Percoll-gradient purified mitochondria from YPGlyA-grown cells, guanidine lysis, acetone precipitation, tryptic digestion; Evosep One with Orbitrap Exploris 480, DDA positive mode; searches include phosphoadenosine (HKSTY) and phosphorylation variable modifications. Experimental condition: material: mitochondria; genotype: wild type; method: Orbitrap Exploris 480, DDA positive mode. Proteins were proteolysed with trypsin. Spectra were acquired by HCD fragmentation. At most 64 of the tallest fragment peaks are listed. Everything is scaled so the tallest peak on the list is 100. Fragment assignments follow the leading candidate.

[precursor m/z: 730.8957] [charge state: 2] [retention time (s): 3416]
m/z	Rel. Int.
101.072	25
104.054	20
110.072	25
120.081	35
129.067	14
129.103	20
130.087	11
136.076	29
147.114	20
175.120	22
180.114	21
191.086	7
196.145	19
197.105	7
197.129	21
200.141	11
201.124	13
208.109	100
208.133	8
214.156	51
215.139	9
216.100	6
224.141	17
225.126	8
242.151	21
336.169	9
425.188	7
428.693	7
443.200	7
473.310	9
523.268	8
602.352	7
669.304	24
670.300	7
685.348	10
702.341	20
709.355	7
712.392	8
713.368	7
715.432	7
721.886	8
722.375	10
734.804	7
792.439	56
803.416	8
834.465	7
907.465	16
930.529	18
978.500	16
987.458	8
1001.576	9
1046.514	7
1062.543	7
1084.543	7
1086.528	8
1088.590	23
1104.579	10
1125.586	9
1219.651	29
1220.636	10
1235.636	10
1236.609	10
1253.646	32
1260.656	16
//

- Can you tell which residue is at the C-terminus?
  Lysine, symbol K.

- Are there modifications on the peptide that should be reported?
  The answer is no.

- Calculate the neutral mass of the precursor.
  It comes to 1459.777 Da, via (m/z − 1.00728) × 2.

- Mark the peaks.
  {"y1 +K": 147.114, "y4 +NIV": 473.310, "y5 +E": 602.352, "y6 +L": 715.432, "y8 +SQ": 930.529, "y9 +A": 1001.576, "y10 +S": 1088.590, "y11 +M": 1219.651, "b2 +QI": 242.151, "y1-H2O": 129.103, "y1-NH3": 130.087, "b2-H2O": 224.141, "b2-NH3": 225.126, "b4-NH3": 443.200, "a1": 101.072, "a2": 214.156, "parent-H2O^2+": 721.886, "parent-NH3^2+": 722.375, "imm M": 104.054}

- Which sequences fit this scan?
  QIMSASQLENIVK - near certain

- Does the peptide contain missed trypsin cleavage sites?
  Missed sites: 0.

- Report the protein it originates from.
  Putative lipoate-protein ligase A (AIM22, P47051), residues 100 to 112.

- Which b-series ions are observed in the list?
  b2.

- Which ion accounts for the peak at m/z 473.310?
  m/z 473.310 is identified as y4, representing the last 4 residues (NIVK), charge 1+.